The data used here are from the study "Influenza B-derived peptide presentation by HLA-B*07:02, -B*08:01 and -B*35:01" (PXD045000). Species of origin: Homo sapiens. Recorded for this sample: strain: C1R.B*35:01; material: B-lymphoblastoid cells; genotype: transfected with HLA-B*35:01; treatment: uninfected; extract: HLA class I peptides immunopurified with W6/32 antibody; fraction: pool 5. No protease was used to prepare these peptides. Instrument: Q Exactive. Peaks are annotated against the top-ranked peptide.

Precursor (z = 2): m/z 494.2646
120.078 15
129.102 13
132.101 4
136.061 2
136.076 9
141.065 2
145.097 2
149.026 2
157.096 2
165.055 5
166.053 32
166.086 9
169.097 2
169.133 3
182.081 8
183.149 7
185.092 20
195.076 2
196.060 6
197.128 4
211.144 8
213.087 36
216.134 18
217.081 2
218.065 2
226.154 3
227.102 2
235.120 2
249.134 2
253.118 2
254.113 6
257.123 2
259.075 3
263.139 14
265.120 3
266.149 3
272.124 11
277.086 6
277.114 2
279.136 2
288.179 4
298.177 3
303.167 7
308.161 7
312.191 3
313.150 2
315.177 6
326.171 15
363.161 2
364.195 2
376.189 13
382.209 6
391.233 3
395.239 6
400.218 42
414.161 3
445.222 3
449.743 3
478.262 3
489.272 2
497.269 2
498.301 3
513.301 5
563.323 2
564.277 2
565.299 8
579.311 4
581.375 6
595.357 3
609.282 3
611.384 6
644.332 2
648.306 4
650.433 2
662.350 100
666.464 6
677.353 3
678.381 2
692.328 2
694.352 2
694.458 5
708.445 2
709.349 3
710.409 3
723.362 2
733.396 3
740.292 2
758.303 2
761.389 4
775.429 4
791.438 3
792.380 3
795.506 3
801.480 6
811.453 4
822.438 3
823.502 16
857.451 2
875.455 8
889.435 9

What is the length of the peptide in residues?
Number of residues: 9.

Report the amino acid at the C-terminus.
Phenylalanine, written F.

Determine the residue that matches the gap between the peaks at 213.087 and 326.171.
The gap is 113.084, which matches leucine or isoleucine (L/I), residue mass 113.084.

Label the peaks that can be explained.
166.086: y1+, 263.139: y2+, 391.233: y3+, 478.262: y4+, 565.299: y5+, 662.350: y6+, 775.429: y7+, 213.087: b2+, 326.171: b3+, 822.438: b8+, 644.332: y6-H2O+, 195.076: b2-H2O+, 308.161: b3-H2O+, 185.092: a2+, 298.177: a3+, 254.113: int PSS-H2O, 272.124: int PSS, 303.167: int SSK, 400.218: int PSSK, 497.269: int PSSKP, 120.078: immonium F

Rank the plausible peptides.
1. DPLPSSKPF	99%
Probable co-eluting peptide: NAAKILPIM[+15.9949] (2+), giving 166.053: y1+, 257.123: b3+, 279.136: y2+, 376.189: y3+, 489.272: y4+, 498.301: b5+, 611.384: b6+